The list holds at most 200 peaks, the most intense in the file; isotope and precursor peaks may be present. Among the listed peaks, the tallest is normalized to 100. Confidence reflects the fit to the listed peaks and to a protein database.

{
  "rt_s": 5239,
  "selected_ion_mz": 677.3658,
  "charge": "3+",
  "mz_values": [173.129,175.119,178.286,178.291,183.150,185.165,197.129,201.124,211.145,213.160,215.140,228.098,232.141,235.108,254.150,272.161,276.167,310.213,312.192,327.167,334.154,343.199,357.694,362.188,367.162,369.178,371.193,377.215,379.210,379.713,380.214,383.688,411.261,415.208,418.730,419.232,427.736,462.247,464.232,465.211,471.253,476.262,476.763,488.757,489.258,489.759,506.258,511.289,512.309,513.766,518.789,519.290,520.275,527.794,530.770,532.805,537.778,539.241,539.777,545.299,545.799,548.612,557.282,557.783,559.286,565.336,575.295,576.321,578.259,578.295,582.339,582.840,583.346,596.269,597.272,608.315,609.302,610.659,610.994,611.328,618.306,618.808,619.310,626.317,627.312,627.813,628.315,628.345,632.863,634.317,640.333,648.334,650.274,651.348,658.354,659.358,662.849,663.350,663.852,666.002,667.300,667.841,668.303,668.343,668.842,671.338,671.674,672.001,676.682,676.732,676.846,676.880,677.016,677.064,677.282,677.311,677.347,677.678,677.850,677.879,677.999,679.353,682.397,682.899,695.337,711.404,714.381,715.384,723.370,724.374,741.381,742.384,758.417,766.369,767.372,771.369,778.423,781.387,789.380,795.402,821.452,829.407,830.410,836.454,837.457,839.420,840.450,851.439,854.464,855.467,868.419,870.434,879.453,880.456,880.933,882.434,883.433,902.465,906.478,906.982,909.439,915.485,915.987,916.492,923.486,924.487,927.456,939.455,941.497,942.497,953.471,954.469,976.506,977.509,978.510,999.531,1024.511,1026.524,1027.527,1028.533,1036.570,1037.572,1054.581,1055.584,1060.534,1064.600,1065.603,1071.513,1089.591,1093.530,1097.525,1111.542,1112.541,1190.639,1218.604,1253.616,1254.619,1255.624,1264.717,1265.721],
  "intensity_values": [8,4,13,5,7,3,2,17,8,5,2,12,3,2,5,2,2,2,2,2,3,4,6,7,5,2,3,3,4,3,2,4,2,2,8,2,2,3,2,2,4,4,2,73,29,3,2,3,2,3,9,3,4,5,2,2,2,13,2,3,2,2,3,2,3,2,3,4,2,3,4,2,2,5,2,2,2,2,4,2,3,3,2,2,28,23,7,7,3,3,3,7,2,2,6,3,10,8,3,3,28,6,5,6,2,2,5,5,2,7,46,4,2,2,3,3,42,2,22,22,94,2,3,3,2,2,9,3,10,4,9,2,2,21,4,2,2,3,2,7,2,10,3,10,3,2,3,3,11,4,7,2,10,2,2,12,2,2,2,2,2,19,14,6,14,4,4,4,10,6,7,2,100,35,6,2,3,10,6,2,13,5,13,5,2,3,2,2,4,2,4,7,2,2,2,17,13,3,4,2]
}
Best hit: VTPLTAQETLPLVQC[Carbamidomethyl]FGR
Assignment confidence: confident, 99%
Lower-ranked matches: nothing close
Modified residues: carbamidomethylation on C15
Mass error: +4.4 ppm
Intensity explained: 41%
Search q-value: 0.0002
Measured neutral mass: 2029.076 Da
Assigned peaks: a2 173.13, y1 175.12, PL-CO internal 183.15, LV-CO internal 185.17, LT-H2O internal 197.13, b2 201.12, PL internal 211.15, LV internal 213.16, LT internal 215.14, y2 232.14, PLV internal 310.21, TPL internal 312.19, y5^2 334.15, y3 379.21, y3+i 380.21, y6^2 383.69, b4 411.26, y8^2 488.76, y8^2+i 489.26, y8^2+2i 489.76, PLTAQ internal 511.29, b5 512.31, y4 539.24, y9^2 545.30, y9^2+i 545.80, b6-H2O 565.34, y16^3 610.66, y16^3+i 610.99, y16^3+2i 611.33, PLTAQE internal 640.33, y5-NH3 650.27, y5 667.30, y5+i 668.30, b7 711.40, y6 766.37, y6+i 767.37, b8 840.45, y7 879.45, y7+i 880.46, y16-H2O^2 906.48, y16-H2O^2+i 906.98, y16^2 915.49, y16^2+i 915.99, y16^2+2i 916.49, b9-H2O 923.49, b9-H2O+i 924.49, b9 941.50, b9+i 942.50, y8 976.51, y8+i 977.51, y8+2i 978.51, b10-H2O 1036.57, b10-H2O+i 1037.57, b10 1054.58, b10+i 1055.58, y9 1089.59, y10 1190.64, b12 1264.72, b12+i 1265.72
Probably co-isolated: DFNEALVHQVVVAYAAGAR [z=3] - y6 608.32, y7 679.35, y8 778.42, b7 789.38

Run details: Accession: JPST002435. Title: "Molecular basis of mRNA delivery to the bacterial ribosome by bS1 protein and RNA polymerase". Taxonomy: Escherichia coli. Conditions of this sample: fraction: peptide SEC fraction 9. For digestion, trypsin was used. Instrument: Orbitrap Fusion Lumos; fragmentation: HCD.